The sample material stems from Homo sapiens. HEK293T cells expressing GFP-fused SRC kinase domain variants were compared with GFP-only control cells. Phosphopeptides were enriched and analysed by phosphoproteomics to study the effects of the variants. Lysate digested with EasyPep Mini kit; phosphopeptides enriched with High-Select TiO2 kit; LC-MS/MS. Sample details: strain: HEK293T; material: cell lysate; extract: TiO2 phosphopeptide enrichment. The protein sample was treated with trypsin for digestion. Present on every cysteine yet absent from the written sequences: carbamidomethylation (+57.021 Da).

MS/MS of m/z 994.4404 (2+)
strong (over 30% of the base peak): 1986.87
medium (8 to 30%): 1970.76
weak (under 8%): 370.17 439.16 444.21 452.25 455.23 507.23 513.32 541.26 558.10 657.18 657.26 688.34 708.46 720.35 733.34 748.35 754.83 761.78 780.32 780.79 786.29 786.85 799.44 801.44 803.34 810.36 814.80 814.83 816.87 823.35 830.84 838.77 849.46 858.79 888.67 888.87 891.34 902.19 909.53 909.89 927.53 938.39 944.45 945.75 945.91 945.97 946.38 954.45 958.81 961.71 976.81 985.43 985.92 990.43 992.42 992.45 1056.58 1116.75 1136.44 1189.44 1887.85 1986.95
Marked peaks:
799.44: y7
927.53: y8 +K
1056.58: y9 +E
1189.44: b9
909.53: y8-18
985.43: parent-18^2
985.92: parent-17^2
Leading candidate: GIY(ph)AY(ph)GFEKPSAIQQR
How sure: low
Observed mass: 1986.866 Da